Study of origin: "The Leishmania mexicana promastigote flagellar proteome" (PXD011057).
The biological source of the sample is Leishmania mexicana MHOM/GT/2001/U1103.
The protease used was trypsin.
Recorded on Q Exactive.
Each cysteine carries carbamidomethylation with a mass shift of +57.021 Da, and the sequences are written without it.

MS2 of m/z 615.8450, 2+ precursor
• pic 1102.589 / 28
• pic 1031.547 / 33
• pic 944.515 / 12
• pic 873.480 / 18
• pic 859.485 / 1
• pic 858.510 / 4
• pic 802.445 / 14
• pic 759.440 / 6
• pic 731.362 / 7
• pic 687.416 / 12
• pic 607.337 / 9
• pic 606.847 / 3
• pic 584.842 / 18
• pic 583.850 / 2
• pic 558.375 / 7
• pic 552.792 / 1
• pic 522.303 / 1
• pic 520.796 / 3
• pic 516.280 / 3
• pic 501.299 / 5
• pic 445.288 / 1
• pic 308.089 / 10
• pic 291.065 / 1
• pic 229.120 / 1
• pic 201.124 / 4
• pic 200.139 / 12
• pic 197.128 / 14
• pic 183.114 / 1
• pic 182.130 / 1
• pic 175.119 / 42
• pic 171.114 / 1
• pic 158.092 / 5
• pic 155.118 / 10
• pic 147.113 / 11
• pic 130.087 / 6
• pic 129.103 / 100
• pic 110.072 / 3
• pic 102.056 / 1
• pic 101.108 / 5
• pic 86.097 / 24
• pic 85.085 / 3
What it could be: {"KASAADELAAKR": "99%"}
Mods: none
Elemental formula: C51H91N17O18
Monoisotopic mass: 1229.6728 Da
Precursor mass error: +2.1 ppm
Intensity explained: 52%
Bond coverage: 9 of 11
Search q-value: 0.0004
Species: Leishmania mexicana
Observed mass: 1229.675 Da
Stretches of unproven order: A9-K11
Peak labels:
Imm-L/I: 86.097
a1: 101.108
Imm-E: 102.056
y1-NH3: 158.092
y1: 175.119
b2-H2O: 182.130
b2-NH3: 183.114
b2: 200.139
y4: 445.288
y10^2+: 516.280
y5: 558.375
precursor-H2O^2+: 606.847
precursor-NH3^2+: 607.337
y6: 687.416
y7: 802.445
y8: 873.480
y9: 944.515
y10: 1031.547
y11: 1102.589